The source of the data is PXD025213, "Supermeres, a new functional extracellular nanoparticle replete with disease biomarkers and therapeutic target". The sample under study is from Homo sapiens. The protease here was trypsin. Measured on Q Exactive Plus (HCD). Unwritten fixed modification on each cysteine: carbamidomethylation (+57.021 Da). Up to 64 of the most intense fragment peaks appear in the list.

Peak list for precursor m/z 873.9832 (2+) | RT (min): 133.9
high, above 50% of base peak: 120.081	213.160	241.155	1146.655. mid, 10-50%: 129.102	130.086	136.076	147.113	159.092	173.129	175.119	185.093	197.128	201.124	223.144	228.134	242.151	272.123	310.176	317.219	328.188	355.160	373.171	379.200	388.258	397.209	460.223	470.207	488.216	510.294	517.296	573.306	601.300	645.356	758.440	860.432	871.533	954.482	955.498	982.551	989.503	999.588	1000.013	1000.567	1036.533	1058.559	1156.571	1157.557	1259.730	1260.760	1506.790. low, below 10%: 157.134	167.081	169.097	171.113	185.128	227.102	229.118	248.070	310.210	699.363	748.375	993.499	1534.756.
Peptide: (+26)-ITSCIFQLLQEAGIK - 90%
Mods: an acetaldehyde adduct on the N-terminus; Theoretical neutral mass: 1745.9386 Da; Intensity explained: 61%; Cleavages seen: 12 of 14; From protein: Bifunctional phosphoribosylaminoimidazole carboxylase/phosphoribosylaminoimidazole succinocarboxamide synthetase (PAICS, P22234); Measured neutral mass: 1745.952 Da; Order taken from the database: I1-T2, G13-I14
Peak annotations:
147.113  y1+
317.219  y3+
388.258  y4+
517.296  y5+
645.356  y6+
758.440  y7+
871.533  y8+
999.588  y9+
1146.655  y10+
1259.730  y11+
1506.790  y13+
241.155  b2+
328.188  b3+
488.216  b4+
601.300  b5+
748.375  b6+
989.503  b8+
129.102  y1-H2O+
130.086  y1-NH3+
982.551  y9-NH3+
223.144  b2-H2O+
310.176  b3-H2O+
470.207  b4-H2O+
213.160  a2+
460.223  a4+
573.306  a5+
171.113  internal GI
242.151  internal QL
248.070  internal SC
120.081  Imm-F